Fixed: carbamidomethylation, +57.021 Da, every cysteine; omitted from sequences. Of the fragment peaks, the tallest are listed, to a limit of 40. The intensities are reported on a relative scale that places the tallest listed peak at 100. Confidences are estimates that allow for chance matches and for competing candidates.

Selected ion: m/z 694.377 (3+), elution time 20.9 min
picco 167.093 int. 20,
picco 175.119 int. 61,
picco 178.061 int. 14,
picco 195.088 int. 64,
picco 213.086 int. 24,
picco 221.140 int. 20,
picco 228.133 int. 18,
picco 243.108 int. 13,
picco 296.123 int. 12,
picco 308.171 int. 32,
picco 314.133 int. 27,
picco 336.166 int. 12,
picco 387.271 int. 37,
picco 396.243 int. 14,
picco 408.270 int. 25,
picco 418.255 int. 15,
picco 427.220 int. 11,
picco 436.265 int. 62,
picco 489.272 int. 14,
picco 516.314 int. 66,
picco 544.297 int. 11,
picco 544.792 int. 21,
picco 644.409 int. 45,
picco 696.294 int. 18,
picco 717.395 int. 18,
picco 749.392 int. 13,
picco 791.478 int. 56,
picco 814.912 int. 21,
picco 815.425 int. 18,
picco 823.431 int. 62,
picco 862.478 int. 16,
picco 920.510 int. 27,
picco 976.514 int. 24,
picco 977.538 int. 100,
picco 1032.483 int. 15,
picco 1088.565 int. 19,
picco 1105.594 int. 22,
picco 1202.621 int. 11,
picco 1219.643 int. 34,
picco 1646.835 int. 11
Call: KLGHPDTLNQGEFKELVR
Conf.: very strong, 99%
Formula: C92H149N27O28
Calculated mass: 2080.1065 Da
Explained intensity: 90%
Backbone bonds with an ion: 12 of 17
Protein: Protein S100-A9 (S100A9, P06702)
Taxon: Homo sapiens
Precursor neutral mass: 2080.109 Da
Stretches of unproven order: K1-H4, P5-D6, L16-V17
Marked peaks: 167.093 (int. GH-CO), 175.119 (y1), 195.088 (int. GH), 213.086 (int. PD), 228.133 (int. LN), 243.108 (int. NQ), 296.123 (int. PDT-H2O), 308.171 (int. LGH), 314.133 (int. PDT), 387.271 (y3), 396.243 (y6²⁺), 408.270 (a4), 418.255 (b4-H2O), 427.220 (int. PDTL), 436.265 (b4), 489.272 (y8²⁺), 516.314 (y4), 544.297 (y9-H2O²⁺), 544.792 (y9-NH3²⁺), 644.409 (y5), 717.395 (y12²⁺), 749.392 (b7), 791.478 (y6), 814.912 (y14-NH3²⁺), 823.431 (y14²⁺), 862.478 (b8), 920.510 (y7), 976.514 (b9), 977.538 (y8), 1088.565 (y9-NH3), 1105.594 (y9), 1202.621 (y10-NH3), 1219.643 (y10)

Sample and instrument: The sample under study is from Homo sapiens. The sample: material: lung tissue; clinical group: lung squamous cell carcinoma tumor; method: label-free LC-MS/MS, Q Exactive, basic reversed-phase fractionation; fraction: bRPLC fraction 06. Which fragmentation method? HCD.